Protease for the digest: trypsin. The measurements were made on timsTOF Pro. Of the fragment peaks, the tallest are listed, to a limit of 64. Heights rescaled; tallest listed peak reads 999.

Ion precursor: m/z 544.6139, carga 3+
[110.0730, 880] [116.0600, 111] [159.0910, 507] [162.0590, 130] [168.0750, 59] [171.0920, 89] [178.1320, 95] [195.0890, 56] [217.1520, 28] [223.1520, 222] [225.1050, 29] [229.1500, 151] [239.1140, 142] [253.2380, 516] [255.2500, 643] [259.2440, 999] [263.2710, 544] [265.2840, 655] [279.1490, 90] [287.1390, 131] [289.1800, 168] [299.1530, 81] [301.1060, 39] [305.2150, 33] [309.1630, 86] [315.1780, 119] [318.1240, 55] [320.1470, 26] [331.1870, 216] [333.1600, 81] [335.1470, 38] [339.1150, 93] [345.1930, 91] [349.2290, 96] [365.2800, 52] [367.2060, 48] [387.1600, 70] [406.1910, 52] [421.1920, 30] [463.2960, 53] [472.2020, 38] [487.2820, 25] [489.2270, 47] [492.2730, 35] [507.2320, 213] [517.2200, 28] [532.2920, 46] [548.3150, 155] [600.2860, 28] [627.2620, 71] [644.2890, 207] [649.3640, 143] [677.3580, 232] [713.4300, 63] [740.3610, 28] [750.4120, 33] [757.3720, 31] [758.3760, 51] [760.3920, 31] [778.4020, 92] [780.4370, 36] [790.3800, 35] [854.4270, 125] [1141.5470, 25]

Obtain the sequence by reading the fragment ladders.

The 3+ precursor ion, m/z 544.6139, has neutral mass 1630.820 Da.

From the C-terminus, the y series, with water plus one proton (19.018) as its origin:
y2 335.1470: +316.1292 = possibly C(+57.02) + R (order not shown)
y3 406.1910: +71.0440 = A
y4 507.2320: +101.0410 = T
y5 644.2890: +137.0570 = H
y6 757.3720: +113.0830 = L/I
y7 854.4270: +97.0550 = P
y(n) 1141.5470: +287.1200 = possibly T + W (order not shown)
What remains between the final y ion and the whole peptide (MH+)? 490.28 = W with the terminal +304.21

b series, read from the N-terminus, beginning at a proton (1.007):
b2 548.3150: +547.3077 = possibly D + Q, or E + N, or G + W, after taking off the terminal +304.21 (order not shown)
b3 677.3580: +129.0430 = E
b4 778.4020: +101.0440 = T

Given the precursor mass, the b ion at 548.3150 and the y ion at 1141.5470 break bonds that are 57.03 apart: G

What the steps support is [+304.2071]-WGETPLHTA<gap 316.1292>; they leave the rest open. Leu and Ile weigh the same, so both are written L.

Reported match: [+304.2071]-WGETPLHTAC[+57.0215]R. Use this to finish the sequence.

- C[+57.0215]R: calculated 316.132, observed 316.1292
The whole peptide comes to 1630.821 Da, against 1630.820 measured.

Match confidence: confident
Identified fragments: {"imm(H)": 110.0730, "imm(W)": 159.0910, "b3": 677.3580, "y4": 507.2320, "y5": 644.2890, "b2": 548.3150, "a3": 649.3640, "y7": 854.4270, "b4": 778.4020, "y5-NH3": 627.2620, "y2-NH3": 318.1240, "a1": 463.2960, "y3": 406.1910, "y4-H2O": 489.2270, "y2": 335.1470, "cleaved tag": 305.2150, "a4": 750.4120, "b4-H2O": 760.3920, "y6": 757.3720, "y6-NH3": 740.3610, "y10": 1141.5470}